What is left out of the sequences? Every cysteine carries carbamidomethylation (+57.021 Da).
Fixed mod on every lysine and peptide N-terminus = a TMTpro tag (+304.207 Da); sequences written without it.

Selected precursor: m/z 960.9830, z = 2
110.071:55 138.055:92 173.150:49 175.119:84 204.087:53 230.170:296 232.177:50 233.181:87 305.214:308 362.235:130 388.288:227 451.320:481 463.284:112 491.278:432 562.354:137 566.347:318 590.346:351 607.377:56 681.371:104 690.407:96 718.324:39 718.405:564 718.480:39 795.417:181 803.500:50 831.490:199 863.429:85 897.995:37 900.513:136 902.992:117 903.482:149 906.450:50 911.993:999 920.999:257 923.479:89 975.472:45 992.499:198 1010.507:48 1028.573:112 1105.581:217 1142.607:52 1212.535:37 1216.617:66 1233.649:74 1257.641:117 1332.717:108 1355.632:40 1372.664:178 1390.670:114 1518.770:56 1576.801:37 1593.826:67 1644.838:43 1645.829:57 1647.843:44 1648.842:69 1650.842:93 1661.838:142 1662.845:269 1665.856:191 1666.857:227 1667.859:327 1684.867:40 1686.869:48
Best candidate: GEVQLS[Phospho]QNDDK
Reliability: secure, 99%
Modified residues: phosphorylation on S6 | Elemental formula: C65[13C]14H132N17[15N]4O31P | Precursor error: +1.4 ppm | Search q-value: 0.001 | Protein's organism: Homo sapiens | Precursor neutral mass: 1919.951 Da | Termini: one end was not made by the enzyme
Matched peaks: 451.320: y1 +K; 566.347: y2 +D; 681.371: y3 +D; 795.417: y4 +N; 923.479: y5 +Q; 362.235: b1 +G; 491.278: b2 +E; 590.346: b3 +V; 718.405: b4 +Q; 831.490: b5 +L; 906.450: y5-NH3; 992.499: y6-H3PO4; 1105.581: y7-H3PO4; 1233.649: y8-H3PO4; 1332.717: y9-H3PO4; 900.513: b6-H3PO4; 1028.573: b7-H3PO4; 1142.607: b8-H3PO4; 1257.641: b9-H3PO4; 1372.664: b10-H3PO4; 463.284: a2; 562.354: a3; 690.407: a4; 803.500: a5; 911.993: precursor-H3PO4(2+); 305.214: whole tag

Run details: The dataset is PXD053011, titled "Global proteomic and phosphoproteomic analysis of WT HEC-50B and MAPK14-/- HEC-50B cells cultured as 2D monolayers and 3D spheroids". The sample comes from Homo sapiens. The study asks how 3D spheroid culture, which mimics malignant peritoneal effusion, changes the proteome and phosphoproteome of high grade endometrial carcinoma cells, and whether the kinase MAPK14 (p38a) is needed for these changes. Wild type and MAPK14 knockout HEC-50B cells were grown as 2D monolayers or 3D spheroids for 12 days in biological triplicate, then TMTpro 16plex labelled and pooled. These runs are the phosphopeptide-enriched fractions of the pooled plex. Sample details: strain: HEC-50B; material: cells; time: 12 days culture; extract: phosphopeptides (Fe-NTA enrichment); mixed conditions: wild type and MAPK14 knockout, 2D monolayer and 3D spheroid; fraction: 1. Enzymatic digestion was performed using trypsin. Acquisition: HCD on Orbitrap Exploris 480.